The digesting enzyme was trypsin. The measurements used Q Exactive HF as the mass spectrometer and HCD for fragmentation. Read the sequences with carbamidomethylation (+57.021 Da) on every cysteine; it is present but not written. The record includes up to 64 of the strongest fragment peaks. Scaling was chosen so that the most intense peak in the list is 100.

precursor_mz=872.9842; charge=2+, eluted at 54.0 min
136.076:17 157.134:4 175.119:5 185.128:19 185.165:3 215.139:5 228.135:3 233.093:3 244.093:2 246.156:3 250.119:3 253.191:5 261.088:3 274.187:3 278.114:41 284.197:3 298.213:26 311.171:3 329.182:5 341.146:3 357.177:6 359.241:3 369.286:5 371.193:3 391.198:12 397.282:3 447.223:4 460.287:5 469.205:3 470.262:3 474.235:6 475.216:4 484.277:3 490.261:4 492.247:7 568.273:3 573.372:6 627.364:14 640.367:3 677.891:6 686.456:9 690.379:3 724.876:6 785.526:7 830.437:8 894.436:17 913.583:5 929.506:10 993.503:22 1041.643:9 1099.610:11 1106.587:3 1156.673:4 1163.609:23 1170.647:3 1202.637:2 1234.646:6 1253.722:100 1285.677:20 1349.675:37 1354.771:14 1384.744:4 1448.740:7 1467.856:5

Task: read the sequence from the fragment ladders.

The precursor at m/z 872.9842 with charge 2+ has a neutral mass of 1743.954 Da.

Stepping through the y ions from the C-terminus, beginning from water plus a proton (19.018):
y1 175.119: +156.101 = R
y2 246.156: +71.037 = A
y3 359.241: +113.085 = L/I
y4 460.287: +101.046 = T
y5 573.372: +113.085 = L/I
y6 686.456: +113.084 = L/I
y7 785.526: +99.070 = V
y8 913.583: +128.057 = Q
y9 1041.643: +128.060 = Q
y10 1156.673: +115.030 = D
y11 1253.722: +97.049 = P
y12 1354.771: +101.049 = T
y13 1467.856: +113.085 = L/I
How far from the last y ion to MH+? 277.11 = perhaps N + Y (order unknown)

b series, read from the N-terminus, starting from a proton (1.007):
b2 278.114: +277.107 = perhaps N + Y (order unknown)
b3 391.198: +113.084 = L/I
b4 492.247: +101.049 = T
b 1285.677: +793.430 = a gap, not read here

Combined: [gap 277.107]LTPDQQVLLTLAR. These steps give only the mass of each gap. Each L may be isoleucine.

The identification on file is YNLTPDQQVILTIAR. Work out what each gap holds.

YN weighs 277.106, for the gap of 277.107.
Its calculated mass is 1743.952 Da, and the precursor gives 1743.954.

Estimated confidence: high
Peak identities: imm(Y) at 136.076, internal IA-CO at 157.134, y1 at 175.119, internal IA at 185.128, internal LT at 215.139, internal NL at 228.135, internal DQ at 244.093, y2 at 246.156, a2 at 250.119, b2-NH3 at 261.088, b2 at 278.114, internal NLT-H2O at 311.171, internal NLT at 329.182, internal PDQ at 341.146, y3 at 359.241, b3 at 391.198, y4 at 460.287, internal PDQQ at 469.205, b4-H2O at 474.235, b4-NH3 at 475.216, b4 at 492.247, internal PDQQV at 568.273, y5 at 573.372, y11^2+ at 627.364, y12^2+ at 677.891, y6 at 686.456, y7 at 785.526, y8 at 913.583, y9 at 1041.643, y10 at 1156.673, y11 at 1253.722, b11 at 1285.677, y12 at 1354.771, y13 at 1467.856